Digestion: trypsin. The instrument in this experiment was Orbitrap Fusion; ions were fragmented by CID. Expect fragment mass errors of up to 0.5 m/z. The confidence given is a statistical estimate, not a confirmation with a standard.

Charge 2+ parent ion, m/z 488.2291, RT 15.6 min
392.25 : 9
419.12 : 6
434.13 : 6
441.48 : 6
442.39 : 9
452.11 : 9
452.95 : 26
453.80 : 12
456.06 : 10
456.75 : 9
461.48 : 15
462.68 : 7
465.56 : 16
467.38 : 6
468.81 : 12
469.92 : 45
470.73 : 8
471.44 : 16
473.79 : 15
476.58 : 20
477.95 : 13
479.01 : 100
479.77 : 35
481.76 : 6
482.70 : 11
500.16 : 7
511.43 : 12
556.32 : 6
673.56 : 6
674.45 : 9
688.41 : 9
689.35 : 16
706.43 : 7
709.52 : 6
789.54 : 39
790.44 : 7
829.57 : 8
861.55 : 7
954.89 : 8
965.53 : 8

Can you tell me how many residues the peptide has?
The peptide is 8 residues long.

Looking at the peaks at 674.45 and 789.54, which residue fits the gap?
Taking the difference yields 115.09, in agreement with aspartate (D), residue mass 115.03.

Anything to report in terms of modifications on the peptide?
Yes, the peptide is modified: a heavy SILAC label on K8.

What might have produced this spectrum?
ADDYEQVK[+8.0142]
ID confidence: strong, 95%

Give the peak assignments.
479.01 = precursor-H2O++, 789.54 = y_6, 452.95 = y_7++, 511.43 = y_4, 674.45 = y_5, 790.44 = y_6 iso1

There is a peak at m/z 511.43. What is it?
m/z 511.43 represents y_4, namely the last 4 residues (EQVK), charge 1+.

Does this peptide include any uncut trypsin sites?
None.

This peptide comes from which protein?
V-type proton ATPase subunit d 1 (Atp6v0d1, P51863), residues 258 to 265.

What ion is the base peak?
The peak at m/z 479.01 is the ion precursor-H2O++, which here means the whole peptide after loss of water.